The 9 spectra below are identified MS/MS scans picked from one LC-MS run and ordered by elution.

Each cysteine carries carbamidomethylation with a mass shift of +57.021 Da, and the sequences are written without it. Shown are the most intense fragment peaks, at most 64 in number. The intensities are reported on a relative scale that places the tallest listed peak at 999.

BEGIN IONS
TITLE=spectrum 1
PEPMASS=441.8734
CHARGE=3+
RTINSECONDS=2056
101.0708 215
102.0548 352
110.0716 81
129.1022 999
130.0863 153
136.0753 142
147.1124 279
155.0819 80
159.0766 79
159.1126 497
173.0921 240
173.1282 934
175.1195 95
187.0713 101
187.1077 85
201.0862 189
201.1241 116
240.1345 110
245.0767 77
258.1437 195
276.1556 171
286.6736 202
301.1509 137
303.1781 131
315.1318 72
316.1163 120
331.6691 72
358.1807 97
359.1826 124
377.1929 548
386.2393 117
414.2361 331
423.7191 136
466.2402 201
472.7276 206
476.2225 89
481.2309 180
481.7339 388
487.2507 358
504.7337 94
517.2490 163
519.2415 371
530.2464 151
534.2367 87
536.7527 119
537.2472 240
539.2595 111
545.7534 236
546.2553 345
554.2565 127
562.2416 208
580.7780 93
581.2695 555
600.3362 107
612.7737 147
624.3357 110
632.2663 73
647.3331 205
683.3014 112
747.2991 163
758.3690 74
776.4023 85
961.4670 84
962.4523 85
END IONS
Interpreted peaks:
175.12 y1 +R
303.18 y3 +GA
466.24 y4 +Y
581.27 y5 +D
539.26 y9++
612.77 y10++ +M[Oxidation]
517.25 b4
530.25 y9-H2O++
580.78 y10-CH4SO++
102.05 E immonium
136.08 Y immonium
Interpretation: VM[Oxidation]RNPEDYGAR (prob. 0.90)
Mods: oxidation on M2
Error: -4.0 ppm
Intensity explained: 17%
Stretches of unproven order: R3-N4, P5-E6, G9-A10
Looks chimeric with: SVKDGLAEDAQKGGEEK [z=4] - y1 147.11, b2 187.11, y2 276.16, b5 487.25, y5 519.24, b6 600.34, y6 647.33, y9 961.47

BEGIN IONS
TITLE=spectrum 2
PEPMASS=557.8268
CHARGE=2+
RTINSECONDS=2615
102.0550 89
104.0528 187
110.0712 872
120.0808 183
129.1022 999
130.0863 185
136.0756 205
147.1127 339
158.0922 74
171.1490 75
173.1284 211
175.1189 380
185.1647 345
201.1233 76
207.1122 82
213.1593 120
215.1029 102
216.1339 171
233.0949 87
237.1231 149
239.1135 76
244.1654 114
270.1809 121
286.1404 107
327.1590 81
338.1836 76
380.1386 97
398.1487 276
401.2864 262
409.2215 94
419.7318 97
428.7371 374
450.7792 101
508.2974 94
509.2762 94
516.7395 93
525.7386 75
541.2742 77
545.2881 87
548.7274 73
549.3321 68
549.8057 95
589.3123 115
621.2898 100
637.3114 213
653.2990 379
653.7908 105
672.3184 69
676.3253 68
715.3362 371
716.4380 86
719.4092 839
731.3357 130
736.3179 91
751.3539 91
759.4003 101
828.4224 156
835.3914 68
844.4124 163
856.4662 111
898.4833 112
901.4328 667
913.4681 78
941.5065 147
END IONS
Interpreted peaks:
147.11 y1 +K
716.44 y6
450.78 y8++ +AL
508.30 y9++ +D
215.10 b2 +VD
286.14 b3 +A
129.10 y1-H2O
130.09 y1-NH3
102.06 E immonium
Interpretation: VDALKQAIEK (prob. 0.90)
Mods: none
Error: -0.3 ppm
Intensity explained: 18%
Stretches of unproven order: K5-E9

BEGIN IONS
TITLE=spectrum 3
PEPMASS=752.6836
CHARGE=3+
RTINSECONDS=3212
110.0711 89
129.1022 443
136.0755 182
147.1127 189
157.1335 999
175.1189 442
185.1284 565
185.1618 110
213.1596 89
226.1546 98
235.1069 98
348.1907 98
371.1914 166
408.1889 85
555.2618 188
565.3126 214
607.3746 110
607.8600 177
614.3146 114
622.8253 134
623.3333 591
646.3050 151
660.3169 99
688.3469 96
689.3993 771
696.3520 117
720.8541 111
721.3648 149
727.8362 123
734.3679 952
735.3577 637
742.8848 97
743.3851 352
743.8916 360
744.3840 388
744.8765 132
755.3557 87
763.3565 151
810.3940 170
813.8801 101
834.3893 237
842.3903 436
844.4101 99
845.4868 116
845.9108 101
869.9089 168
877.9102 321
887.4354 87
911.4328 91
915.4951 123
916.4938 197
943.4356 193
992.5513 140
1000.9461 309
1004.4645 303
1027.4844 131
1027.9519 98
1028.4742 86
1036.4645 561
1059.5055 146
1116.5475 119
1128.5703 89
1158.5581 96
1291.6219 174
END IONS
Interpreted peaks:
175.12 y1 +R
1291.62 y11
646.31 y11++
727.84 y12++ +Y
763.36 y13++ +A
813.88 y14++ +T
842.39 y15++ +G
877.91 y16++ +A
943.44 y17++ +M
1000.95 y18++ +D
1036.46 y19++ +A
185.13 b2 +AI
371.19 b4 +AD
810.39 y15-CH4SO++
845.91 y16-CH4SO++
911.43 y17-CH4SO++
1027.95 y19-NH3++
555.26 b6-H2O
1004.46 b11-H2O
157.13 a2
136.08 Y immonium
Interpretation: AIADMAGTAYGKDNQQDIAM[Oxidation]R (prob. 0.99)
Mods: oxidation on M20
Error: -0.9 ppm
Intensity explained: 40%
Stretches of unproven order: A1-I2, G11-M20

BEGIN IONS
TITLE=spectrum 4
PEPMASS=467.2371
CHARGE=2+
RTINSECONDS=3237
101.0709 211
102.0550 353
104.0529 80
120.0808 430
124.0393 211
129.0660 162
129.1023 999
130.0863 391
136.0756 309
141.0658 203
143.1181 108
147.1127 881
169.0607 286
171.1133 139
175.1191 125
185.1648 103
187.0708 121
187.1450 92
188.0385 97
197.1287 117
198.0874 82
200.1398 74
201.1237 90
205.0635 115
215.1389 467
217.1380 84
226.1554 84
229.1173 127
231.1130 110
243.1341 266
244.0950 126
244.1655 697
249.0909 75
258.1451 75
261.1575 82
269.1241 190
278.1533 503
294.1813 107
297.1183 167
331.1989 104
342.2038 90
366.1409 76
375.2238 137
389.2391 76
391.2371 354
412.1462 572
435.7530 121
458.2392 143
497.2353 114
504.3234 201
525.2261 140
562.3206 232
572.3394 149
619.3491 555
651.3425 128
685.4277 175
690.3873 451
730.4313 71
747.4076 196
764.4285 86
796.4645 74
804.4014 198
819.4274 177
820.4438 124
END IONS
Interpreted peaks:
147.11 y1 +K
278.15 y2 +M
391.24 y3 +L
504.32 y4 +I
619.35 y5 +D
690.39 y6 +A
747.41 y7 +G
187.07 b2 +EG
244.10 b3 +G
129.10 y1-H2O
130.09 y1-NH3
169.06 b2-H2O
297.12 b4-H2O
412.15 b5-H2O
525.23 b6-H2O
102.06 a1
458.24 precursor-H2O++
101.07 int(GA-CO)
129.07 int(GA)
201.12 int(DI-CO)
229.12 int(DI)
342.20 int(DIL)
104.05 M immonium
Interpretation: EGGADILMK (prob. 0.99)
Mods: none
Error: -4.4 ppm
Intensity explained: 53%
Stretches of unproven order: E1-G2

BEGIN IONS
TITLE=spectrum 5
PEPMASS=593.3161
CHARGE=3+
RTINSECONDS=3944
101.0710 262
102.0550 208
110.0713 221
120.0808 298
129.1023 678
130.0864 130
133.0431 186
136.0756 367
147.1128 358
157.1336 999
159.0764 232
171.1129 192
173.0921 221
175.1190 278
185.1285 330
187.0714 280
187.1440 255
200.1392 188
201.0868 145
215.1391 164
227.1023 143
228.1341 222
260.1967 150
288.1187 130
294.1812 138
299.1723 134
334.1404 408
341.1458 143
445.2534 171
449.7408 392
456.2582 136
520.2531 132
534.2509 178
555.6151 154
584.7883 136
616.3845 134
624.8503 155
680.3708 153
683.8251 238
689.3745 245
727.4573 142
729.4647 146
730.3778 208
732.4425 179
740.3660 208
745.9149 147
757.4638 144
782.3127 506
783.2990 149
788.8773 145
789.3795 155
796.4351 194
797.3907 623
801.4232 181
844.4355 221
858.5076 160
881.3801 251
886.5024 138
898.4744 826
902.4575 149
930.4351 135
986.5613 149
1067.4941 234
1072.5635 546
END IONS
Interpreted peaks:
147.11 y1 +K
294.18 y2 +F
624.85 y12++
689.37 y13++ +E
745.91 y14++ +L
796.44 y15++ +T
187.07 b2 +GE
288.12 b3 +T
129.10 y1-H2O
130.09 y1-NH3
680.37 y13-H2O++
159.08 a2
101.07 Q immonium
102.06 E immonium
120.08 F immonium
Interpretation: GETLEAGKQEALSAVFK (prob. 0.90)
Mods: none
Error: +0.4 ppm
Intensity explained: 23%
Stretches of unproven order: G1-E2, A6-V15
Looks chimeric with: HLGPDM[Oxidation]DVPAGDIGVGGR [z=3] - y1 175.12, y5 445.25, b5 520.25, b7 782.31, y9 801.42, b8 881.38, y10 898.47

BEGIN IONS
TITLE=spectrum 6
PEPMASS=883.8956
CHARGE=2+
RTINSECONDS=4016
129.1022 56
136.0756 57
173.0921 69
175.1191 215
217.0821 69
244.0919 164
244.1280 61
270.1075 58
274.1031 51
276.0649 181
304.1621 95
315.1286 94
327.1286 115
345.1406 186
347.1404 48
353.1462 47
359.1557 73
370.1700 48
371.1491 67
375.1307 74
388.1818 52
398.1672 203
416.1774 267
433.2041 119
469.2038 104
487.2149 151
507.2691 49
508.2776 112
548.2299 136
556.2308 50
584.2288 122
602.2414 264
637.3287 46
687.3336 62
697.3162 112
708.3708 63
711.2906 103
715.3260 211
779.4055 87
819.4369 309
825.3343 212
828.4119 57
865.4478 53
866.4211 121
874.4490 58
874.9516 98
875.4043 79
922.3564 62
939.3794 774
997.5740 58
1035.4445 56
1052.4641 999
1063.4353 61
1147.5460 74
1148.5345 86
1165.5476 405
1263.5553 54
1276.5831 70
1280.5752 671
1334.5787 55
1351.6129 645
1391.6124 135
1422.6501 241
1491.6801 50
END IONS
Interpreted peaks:
175.12 y1 +R
304.16 y2 +E
433.20 y3 +E
548.23 y4 +D
711.29 y5 +Y
825.33 y6 +N
939.38 y7 +N
1052.46 y8 +I
1165.55 y9 +I
1280.58 y10 +D
1351.61 y11 +A
1422.65 y12 +A
244.09 b3 +AGD
345.14 b4 +T
416.18 b5 +A
487.21 b6 +A
602.24 b7 +D
715.33 b8 +I
828.41 b9 +I
1334.58 b13
922.36 y7-NH3
1035.44 y8-NH3
1147.55 y9-H2O
1263.56 y10-NH3
327.13 b4-H2O
398.17 b5-H2O
469.20 b6-H2O
584.23 b7-H2O
697.32 b8-H2O
388.18 a5
687.33 a8
173.09 int(TA)
217.08 int(DT)
244.13 int(TAA)
274.10 int(GDT)
359.16 int(DTAA)
136.08 Y immonium
Interpretation: AGDTAADIINNYDEER (prob. 0.99)
Mods: none
Error: +0.7 ppm
Intensity explained: 77%
Stretches of unproven order: A1-D3

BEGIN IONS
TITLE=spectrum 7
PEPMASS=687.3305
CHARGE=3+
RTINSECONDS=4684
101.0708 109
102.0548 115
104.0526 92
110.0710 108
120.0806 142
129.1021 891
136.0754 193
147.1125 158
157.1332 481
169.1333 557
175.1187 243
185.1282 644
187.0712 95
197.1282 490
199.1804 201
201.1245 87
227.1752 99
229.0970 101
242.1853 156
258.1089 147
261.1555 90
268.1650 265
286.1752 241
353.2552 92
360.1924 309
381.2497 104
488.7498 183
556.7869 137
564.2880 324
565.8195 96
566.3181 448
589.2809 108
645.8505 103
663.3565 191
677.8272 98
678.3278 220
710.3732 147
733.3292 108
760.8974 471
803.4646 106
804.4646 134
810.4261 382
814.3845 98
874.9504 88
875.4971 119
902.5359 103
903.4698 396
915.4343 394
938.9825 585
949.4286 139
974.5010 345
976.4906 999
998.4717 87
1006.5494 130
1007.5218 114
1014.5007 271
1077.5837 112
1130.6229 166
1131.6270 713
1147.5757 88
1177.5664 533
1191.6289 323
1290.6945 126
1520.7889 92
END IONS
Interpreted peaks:
175.12 y1 +R
564.29 y5
663.36 y6 +V
998.47 y9 +STM[Oxidation]
949.43 b8
102.05 E immonium
104.05 M immonium
120.08 F immonium
136.08 Y immonium
Interpretation: YADKNVEEISTM[Oxidation]VGFANR (prob. 0.90)
Mods: oxidation on M12
Error: +0.8 ppm
Intensity explained: 10%
Stretches of unproven order: Y1-E8, S10-M12, G14-N17
Looks chimeric with: IAAGEVTEVNAMTRPFLNK [z=3] - y1 147.11, b2 185.13, y2 261.16, y8 1006.55, y9 1077.58, y10 1191.63, y11 1290.69, y13 1520.79

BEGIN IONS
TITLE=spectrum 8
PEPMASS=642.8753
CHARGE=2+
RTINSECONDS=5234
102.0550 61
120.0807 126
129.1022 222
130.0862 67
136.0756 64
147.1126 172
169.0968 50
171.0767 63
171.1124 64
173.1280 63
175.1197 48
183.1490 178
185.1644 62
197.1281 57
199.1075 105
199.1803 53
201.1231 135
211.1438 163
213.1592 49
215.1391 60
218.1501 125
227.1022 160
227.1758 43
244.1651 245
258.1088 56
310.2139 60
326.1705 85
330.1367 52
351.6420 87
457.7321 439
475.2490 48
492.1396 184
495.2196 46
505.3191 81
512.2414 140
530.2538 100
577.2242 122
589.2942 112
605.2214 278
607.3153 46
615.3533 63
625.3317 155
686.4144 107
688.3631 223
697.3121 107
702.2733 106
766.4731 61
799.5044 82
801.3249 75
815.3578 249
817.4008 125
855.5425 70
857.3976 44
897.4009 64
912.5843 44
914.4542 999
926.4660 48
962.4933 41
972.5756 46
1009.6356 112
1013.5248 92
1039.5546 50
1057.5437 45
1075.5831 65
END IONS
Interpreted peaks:
147.11 y1 +K
244.17 y2 +P
686.41 y6
799.50 y7 +I
912.58 y8 +L
1009.64 y9 +P
505.32 y9++
129.10 y1-H2O
130.09 y1-NH3
171.08 b2-H2O
258.11 b3-H2O
Interpretation: TSSPLITLIDPK (prob. 0.90)
Mods: none
Error: +1.9 ppm
Intensity explained: 17%
Stretches of unproven order: T1-S3, T7-D10

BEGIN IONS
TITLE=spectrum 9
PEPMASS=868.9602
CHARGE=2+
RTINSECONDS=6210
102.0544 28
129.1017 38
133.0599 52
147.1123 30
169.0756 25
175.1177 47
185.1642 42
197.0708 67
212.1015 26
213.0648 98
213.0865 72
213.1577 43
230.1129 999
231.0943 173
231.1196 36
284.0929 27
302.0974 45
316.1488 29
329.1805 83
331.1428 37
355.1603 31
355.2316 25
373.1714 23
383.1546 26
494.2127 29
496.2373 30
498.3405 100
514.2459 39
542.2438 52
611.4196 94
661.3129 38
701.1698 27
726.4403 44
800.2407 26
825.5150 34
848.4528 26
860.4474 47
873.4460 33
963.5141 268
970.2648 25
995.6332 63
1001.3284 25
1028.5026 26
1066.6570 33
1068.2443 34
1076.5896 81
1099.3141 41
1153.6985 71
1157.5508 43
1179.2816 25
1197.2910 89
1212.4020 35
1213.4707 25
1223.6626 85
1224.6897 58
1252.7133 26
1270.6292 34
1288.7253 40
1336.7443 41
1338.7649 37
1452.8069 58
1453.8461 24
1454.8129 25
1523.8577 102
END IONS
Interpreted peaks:
147.11 y1 +K
963.51 y8
1076.59 y9 +I
1223.66 y10 +F
1336.74 y11 +L
302.10 b3 +EGD
514.25 b5 +VL
661.31 b6 +F
129.10 y1-H2O
848.45 y7-H2O
383.15 b4-H2O
496.24 b5-H2O
102.05 a1
860.45 precursor-NH3++
Interpretation: EGDVLFIPEYINTVK (prob. 0.90)
Mods: none
Error: +1.5 ppm
Intensity explained: 20%
Stretches of unproven order: E1-D3, P8-V14

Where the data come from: Digestion protease: trypsin. MS/MS on Orbitrap Exploris 480, fragmentation by HCD.